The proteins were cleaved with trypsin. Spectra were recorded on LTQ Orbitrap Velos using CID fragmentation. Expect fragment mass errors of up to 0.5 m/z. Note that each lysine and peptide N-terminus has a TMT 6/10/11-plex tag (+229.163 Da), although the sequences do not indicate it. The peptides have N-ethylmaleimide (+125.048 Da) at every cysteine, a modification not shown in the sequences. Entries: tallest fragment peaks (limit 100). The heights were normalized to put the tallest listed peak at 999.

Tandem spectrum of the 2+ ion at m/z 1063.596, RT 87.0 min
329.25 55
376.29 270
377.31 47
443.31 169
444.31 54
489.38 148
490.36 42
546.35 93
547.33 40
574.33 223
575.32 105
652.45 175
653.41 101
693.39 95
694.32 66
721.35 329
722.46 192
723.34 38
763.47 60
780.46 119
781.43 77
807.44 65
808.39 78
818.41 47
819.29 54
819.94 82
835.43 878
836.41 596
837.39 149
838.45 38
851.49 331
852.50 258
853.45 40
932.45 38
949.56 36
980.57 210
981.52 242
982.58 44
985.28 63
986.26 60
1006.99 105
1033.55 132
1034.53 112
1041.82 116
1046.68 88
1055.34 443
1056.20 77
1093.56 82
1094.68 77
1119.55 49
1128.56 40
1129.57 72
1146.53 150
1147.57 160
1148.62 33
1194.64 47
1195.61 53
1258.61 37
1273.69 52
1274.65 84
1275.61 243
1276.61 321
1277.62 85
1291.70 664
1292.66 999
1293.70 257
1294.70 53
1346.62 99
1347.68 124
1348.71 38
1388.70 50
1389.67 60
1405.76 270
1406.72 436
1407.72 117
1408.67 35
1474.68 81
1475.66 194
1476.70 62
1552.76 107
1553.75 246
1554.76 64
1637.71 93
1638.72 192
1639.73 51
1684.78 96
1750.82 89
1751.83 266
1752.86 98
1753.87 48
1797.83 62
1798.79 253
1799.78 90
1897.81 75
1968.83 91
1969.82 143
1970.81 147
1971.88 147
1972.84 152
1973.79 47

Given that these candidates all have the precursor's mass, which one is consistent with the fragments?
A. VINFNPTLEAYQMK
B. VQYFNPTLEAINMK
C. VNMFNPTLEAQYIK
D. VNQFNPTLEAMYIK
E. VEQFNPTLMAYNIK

C. b and y ions that find a matching peak: 6 for A, 7 for B, 26 for C, 11 for D and 8 for E.

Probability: 0.99
Fragment annotation: 835.43 is b5; 1291.70 is y9; 836.41 is b5 13C; 851.49 is y5; 721.35 is b4; 376.29 is y1; 1405.76 is y10; 1275.61 is b9; 574.33 is b3; 980.57 is y6; 722.46 is b4 13C; 652.45 is y3; 443.31 is b2; 1146.53 is b8; 489.38 is y2; 1033.55 is b7; 780.46 is y4; 1552.76 is y11; 575.32 is b3 13C; 1346.62 is b10; 693.39 is a4; 546.35 is a3; 1637.71 is b12; 1750.82 is b13; 1274.65 is y9-NH3; 1093.56 is y7; 1474.68 is b11; 781.43 is y4 13C; 1129.57 is b8-NH3; 807.44 is a5; 1797.83 is y13; 763.47 is y4-NH3; 329.25 is b1; 444.31 is b2 13C; 1273.69 is y9-H2O; 1388.70 is y10-NH3; 1194.64 is y8; 818.41 is b5-NH3; 377.31 is y1 13C; 490.36 is y2 13C; 1128.56 is b8-H2O; 932.45 is b6; 1258.61 is b9-NH3